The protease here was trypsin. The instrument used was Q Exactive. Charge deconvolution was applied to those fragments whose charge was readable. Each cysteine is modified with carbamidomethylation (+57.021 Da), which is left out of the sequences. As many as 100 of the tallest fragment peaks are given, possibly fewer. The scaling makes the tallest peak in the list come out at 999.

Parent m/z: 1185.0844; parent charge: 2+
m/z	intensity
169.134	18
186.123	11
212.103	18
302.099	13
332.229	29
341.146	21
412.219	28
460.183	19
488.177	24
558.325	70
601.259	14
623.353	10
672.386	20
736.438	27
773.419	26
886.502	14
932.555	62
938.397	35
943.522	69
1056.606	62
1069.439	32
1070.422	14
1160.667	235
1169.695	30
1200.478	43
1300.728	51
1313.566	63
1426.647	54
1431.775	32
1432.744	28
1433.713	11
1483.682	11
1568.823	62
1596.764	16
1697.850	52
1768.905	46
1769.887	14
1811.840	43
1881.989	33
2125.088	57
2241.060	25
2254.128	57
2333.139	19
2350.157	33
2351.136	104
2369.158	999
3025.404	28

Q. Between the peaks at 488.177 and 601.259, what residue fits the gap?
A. A residue mass of 113.084, that of leucine or isoleucine (L/I), matches the observed gap of 113.082.

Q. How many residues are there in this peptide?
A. It has 21 residues.

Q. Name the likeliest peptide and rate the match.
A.
- DEGWLAEHMMILGLTNPEGKK, probability 99%

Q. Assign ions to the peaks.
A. {"b3": 302.10, "y3": 332.23, "internal NPE": 341.15, "internal PEGK": 412.22, "a4": 460.18, "b4": 488.18, "y5": 558.33, "b5": 601.26, "y7": 773.42, "y8": 886.50, "b8": 938.40, "y9": 943.52, "y10": 1056.61, "b9": 1069.44, "y11": 1169.70, "b10": 1200.48, "y12": 1300.73, "b11": 1313.57, "b12": 1426.65, "y13": 1431.78, "b13": 1483.68, "y14": 1568.82, "b14": 1596.76, "y15": 1697.85, "y16": 1768.91, "b16": 1811.84, "y17": 1881.99, "y19": 2125.09, "y20": 2254.13, "p": 2369.16}